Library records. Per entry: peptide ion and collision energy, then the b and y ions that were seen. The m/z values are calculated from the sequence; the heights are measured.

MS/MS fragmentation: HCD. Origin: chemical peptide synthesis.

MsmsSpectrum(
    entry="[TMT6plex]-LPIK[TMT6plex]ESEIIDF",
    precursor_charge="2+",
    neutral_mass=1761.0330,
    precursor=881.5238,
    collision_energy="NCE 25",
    peaks={281.1132: (1, "y2"), 343.2543: (37, "b1"), 520.3494: (7, "b5^2+"), 553.3911: (2, "b3"), 563.8654: (3, "b6^2+"), 628.3867: (19, "b7^2+"), 684.9288: (48, "b8^2+"), 710.4003: (5, "y10^2+"), 741.4708: (71, "b9^2+"), 798.9843: (100, "b10^2+"), 1255.7662: (1, "b7"), 1368.8502: (1, "b8"), 1419.7932: (13, "y10")}
)

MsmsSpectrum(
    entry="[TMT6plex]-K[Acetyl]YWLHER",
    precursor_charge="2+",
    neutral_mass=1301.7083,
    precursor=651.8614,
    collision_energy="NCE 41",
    peaks={175.1190: (100, "y1"), 304.1616: (14, "y2"), 400.2757: (73, "b1"), 441.2205: (16, "y3"), 554.3045: (8, "y4"), 563.3391: (48, "b2"), 740.3839: (5, "y5"), 749.4184: (27, "b3"), 862.5024: (15, "b4"), 903.4471: (7, "y6")}
)

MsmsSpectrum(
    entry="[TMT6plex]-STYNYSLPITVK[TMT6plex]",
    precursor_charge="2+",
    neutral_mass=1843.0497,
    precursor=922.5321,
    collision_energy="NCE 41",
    peaks={317.2022: (46, "b1"), 376.2757: (95, "y1"), 418.2499: (56, "b2"), 475.3441: (38, "y2"), 576.3918: (56, "y3"), 581.3132: (40, "b3"), 689.4759: (8, "y4"), 695.3562: (100, "b4"), 786.5287: (82, "y5"), 858.4195: (59, "b5"), 899.6127: (8, "y6"), 945.4515: (82, "b6"), 986.6448: (6, "y7"), 1058.5356: (27, "b7"), 1149.7081: (3, "y8"), 1155.5884: (3, "b8"), 1268.6724: (3, "b9"), 1369.7201: (1, "b10")}
)

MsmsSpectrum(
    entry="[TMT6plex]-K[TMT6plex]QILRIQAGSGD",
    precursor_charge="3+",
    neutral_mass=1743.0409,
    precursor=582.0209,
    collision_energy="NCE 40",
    peaks={134.0448: (84, "y1"), 191.0663: (100, "y2"), 278.0983: (25, "y3"), 294.2177: (24, "b1^2+"), 335.1198: (6, "y4"), 358.2470: (51, "b2^2+"), 406.1569: (8, "y5"), 414.7890: (57, "b3^2+"), 471.3311: (33, "b4^2+"), 549.3816: (24, "b5^2+"), 587.4281: (14, "b1"), 605.9236: (51, "b6^2+"), 669.9529: (37, "b7^2+"), 705.4715: (22, "b8^2+"), 715.4867: (8, "b2"), 733.9822: (37, "b9^2+"), 777.4982: (10, "b10^2+"), 803.4006: (10, "y8"), 806.0090: (8, "b11^2+"), 916.4847: (22, "y9"), 1029.5687: (12, "y10"), 1157.6273: (18, "y11")}
)

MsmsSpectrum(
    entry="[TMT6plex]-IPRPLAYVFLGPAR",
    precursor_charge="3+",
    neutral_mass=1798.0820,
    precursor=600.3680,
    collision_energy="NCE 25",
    peaks={175.1190: (50, "y1"), 298.7077: (55, "b3^2+"), 343.2088: (8, "y3"), 343.2543: (24, "b1"), 400.2303: (32, "y4"), 439.2947: (7, "b6^2+"), 513.3143: (16, "y5"), 520.8264: (12, "b7^2+"), 570.3605: (26, "b8^2+"), 643.8948: (26, "b9^2+"), 660.3828: (35, "y6"), 700.4368: (52, "b10^2+"), 728.9475: (100, "b11^2+"), 759.4512: (14, "y7"), 812.9925: (61, "b13^2+"), 922.5145: (18, "y8"), 993.5516: (14, "y9"), 1203.6885: (33, "y11")}
)

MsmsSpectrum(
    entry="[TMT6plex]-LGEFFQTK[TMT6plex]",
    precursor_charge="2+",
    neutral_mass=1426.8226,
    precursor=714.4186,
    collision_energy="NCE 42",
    peaks={343.2543: (51, "b1"), 376.2757: (100, "y1"), 400.2757: (27, "b2"), 477.3234: (48, "y2"), 529.3184: (76, "b3"), 605.3820: (28, "y3"), 676.3867: (46, "b4"), 752.4504: (22, "y4"), 823.4551: (23, "b5"), 899.5188: (18, "y5"), 951.5137: (24, "b6"), 1052.5614: (5, "b7"), 1085.5829: (20, "y7")}
)

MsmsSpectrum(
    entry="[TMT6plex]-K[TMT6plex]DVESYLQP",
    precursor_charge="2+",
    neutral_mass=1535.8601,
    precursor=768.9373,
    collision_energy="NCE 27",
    peaks={116.0706: (1, "y1"), 244.1292: (2, "y2"), 465.7867: (2, "b4^2+"), 509.3027: (2, "b5^2+"), 590.8344: (8, "b6^2+"), 647.3764: (23, "b7^2+"), 711.4056: (100, "b8^2+"), 1180.6614: (2, "b6"), 1293.7455: (5, "b7")}
)

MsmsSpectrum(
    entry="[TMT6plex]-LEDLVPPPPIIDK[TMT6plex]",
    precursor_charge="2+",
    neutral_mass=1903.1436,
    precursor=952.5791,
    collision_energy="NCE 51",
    peaks={343.2543: (18, "b1"), 376.2757: (25, "y1"), 456.2918: (1, "y6^2+"), 472.2969: (20, "b2"), 491.3027: (8, "y2"), 587.3238: (100, "b3"), 604.3867: (8, "y3"), 700.4079: (8, "b4"), 717.4708: (2, "y4"), 799.4763: (2, "b5"), 814.5236: (5, "y5"), 911.5764: (4, "y6")}
)

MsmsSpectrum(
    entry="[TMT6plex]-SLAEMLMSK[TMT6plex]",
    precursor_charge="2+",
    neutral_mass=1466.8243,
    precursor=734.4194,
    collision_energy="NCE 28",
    peaks={317.2022: (63, "b1"), 376.2757: (57, "y1"), 430.2863: (77, "b2"), 463.3078: (81, "y2"), 501.3234: (77, "b3"), 594.3483: (93, "y3"), 630.3660: (100, "b4"), 707.4323: (68, "y4"), 761.4065: (70, "b5"), 838.4728: (59, "y5"), 874.4905: (78, "b6"), 967.5154: (43, "y6"), 1038.5525: (45, "y7"), 1092.5631: (15, "b8"), 1151.6366: (21, "y8")}
)

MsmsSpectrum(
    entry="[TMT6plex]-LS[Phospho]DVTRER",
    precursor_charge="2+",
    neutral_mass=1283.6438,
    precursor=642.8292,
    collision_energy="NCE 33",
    peaks={175.1190: (100, "y1"), 304.1616: (10, "y2"), 343.2543: (42, "b1"), 460.2627: (4, "y3"), 510.2526: (4, "b2"), 555.7733: (4, "b7^2+"), 561.3104: (4, "y4"), 625.2796: (13, "b3"), 660.3787: (28, "y5"), 775.4057: (7, "y6"), 1110.5394: (5, "b7")}
)

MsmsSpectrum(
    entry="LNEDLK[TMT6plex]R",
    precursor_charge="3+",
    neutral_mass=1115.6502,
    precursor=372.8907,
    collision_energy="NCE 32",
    peaks={175.1190: (22, "y1"), 228.1343: (2, "b2"), 266.6920: (5, "y2^2+"), 323.2341: (33, "y3^2+"), 380.7476: (16, "y4^2+"), 445.2689: (32, "y5^2+"), 502.2903: (100, "y6^2+")}
)

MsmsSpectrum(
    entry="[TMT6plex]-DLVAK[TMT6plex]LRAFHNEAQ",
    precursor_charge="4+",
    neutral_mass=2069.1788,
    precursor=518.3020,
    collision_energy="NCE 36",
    peaks={147.0764: (33, "y1"), 218.1135: (10, "y2"), 345.1971: (4, "b1"), 418.9481: (2, "b7^3+"), 442.6272: (2, "b8^3+"), 458.2812: (3, "b2"), 491.6500: (17, "b9^3+"), 493.3260: (4, "b5^2+"), 537.3362: (100, "b10^3+"), 549.8680: (1, "b6^2+"), 557.3496: (2, "b3"), 575.3506: (60, "b11^3+"), 618.3647: (87, "b12^3+"), 627.9185: (1, "b7^2+"), 642.0438: (27, "b13^3+"), 736.9713: (2, "b9^2+"), 805.5008: (3, "b10^2+")}
)

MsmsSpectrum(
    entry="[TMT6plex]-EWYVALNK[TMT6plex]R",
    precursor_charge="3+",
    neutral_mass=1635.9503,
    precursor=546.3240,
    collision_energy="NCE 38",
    peaks={175.1190: (95, "y1"), 266.6920: (16, "y2^2+"), 323.7135: (9, "y3^2+"), 359.2128: (87, "b1"), 380.2556: (12, "y4^2+"), 415.7741: (18, "y5^2+"), 465.3083: (18, "y6^2+"), 545.2921: (74, "b2"), 546.8400: (58, "y7^2+"), 639.8796: (80, "y8^2+"), 646.4198: (10, "y3"), 708.3555: (100, "b3"), 731.9266: (40, "b8^2+"), 759.5038: (11, "y4"), 807.4238: (44, "b4"), 830.5410: (21, "y5"), 878.4610: (38, "b5"), 929.6094: (14, "y6"), 991.5450: (8, "b6"), 1092.6727: (7, "y7"), 1105.5880: (3, "b7"), 1278.7520: (3, "y8")}
)

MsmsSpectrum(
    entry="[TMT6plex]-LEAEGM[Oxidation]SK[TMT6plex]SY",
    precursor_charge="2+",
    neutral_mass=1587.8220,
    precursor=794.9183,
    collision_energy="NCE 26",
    peaks={343.2543: (50, "b1"), 472.2969: (100, "b2"), 660.8653: (50, "b8^2+"), 672.3766: (100, "b4"), 704.3813: (50, "b9^2+"), 713.4031: (100, "y4")}
)